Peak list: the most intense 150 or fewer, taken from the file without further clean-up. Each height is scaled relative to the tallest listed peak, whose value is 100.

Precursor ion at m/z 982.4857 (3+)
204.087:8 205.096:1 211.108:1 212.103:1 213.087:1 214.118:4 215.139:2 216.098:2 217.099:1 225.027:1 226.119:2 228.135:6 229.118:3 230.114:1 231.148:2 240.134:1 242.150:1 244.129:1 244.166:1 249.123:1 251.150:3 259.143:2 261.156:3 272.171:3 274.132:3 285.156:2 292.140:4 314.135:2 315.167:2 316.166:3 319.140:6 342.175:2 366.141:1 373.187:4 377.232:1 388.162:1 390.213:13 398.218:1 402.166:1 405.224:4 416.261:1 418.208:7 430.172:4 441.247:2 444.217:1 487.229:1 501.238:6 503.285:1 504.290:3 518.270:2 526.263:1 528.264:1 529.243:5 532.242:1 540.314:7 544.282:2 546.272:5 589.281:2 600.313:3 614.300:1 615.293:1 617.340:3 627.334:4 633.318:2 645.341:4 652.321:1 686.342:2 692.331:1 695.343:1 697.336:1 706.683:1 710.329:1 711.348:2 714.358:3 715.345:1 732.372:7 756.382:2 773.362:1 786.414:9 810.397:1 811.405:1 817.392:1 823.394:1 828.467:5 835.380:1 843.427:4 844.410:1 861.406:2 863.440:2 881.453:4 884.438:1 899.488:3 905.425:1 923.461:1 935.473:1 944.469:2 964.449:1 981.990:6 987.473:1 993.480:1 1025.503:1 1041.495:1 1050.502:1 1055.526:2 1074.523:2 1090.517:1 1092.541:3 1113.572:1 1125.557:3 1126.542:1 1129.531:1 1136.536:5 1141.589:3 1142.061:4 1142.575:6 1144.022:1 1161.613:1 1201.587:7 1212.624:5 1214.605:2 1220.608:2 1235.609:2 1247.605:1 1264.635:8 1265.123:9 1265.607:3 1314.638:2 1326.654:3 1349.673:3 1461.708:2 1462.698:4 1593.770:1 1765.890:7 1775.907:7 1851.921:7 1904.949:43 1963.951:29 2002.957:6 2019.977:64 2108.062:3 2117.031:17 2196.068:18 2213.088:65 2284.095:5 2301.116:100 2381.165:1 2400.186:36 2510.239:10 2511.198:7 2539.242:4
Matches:
1) GFGGVQVSPPN(deam)ENVVVHNPSRPWWER (0.65)
2) GFGGVQVSPPNENVVVHN(deam)PSRPWWER (0.10)
3) GFGGVQVSPPNEN(deam)VVVHNPSRPWWER (0.05)
Same sequence; the site is what is uncertain.
Matched peaks for the first candidate:
b2	205.096
internal-NP	212.103
internal-PN(deam)	213.087
internal-NV	214.118
internal-VQ	228.135
internal-GVQ	285.156
internal-QVS	315.167
b4	319.140
internal-GGVQ	342.175
a5	390.213
b5	418.208
a6	518.270
b6-NH3	529.243
b6	546.272
y9 2+	614.300
a7	617.340
b7	645.341
b8-H2O	714.358
b8-NH3	715.345
b8	732.372
b9-H2O	811.405
y15-NH3 2+	944.469
b11	1041.495
y17-NH3 2+	1050.502
y19-H2O 2+	1142.061
y21 2+	1264.635
y14	1775.907
y15	1904.949
y16-NH3	2002.957
y16	2019.977
y17	2117.031
y18-H2O	2196.068
y19-NH3	2284.095
y19	2301.116
y20	2400.186
y21-H2O	2510.239
y21-NH3	2511.198

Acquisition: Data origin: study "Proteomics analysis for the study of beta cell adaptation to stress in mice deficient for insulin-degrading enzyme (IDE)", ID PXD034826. Species sampled: Mus musculus. Experimental condition: strain: NOD; material: pancreatic islets. Protein cleavage by trypsin. The measurements were made on timsTOF. Fragments with a clear isotope pattern were recalculated as singly charged ions.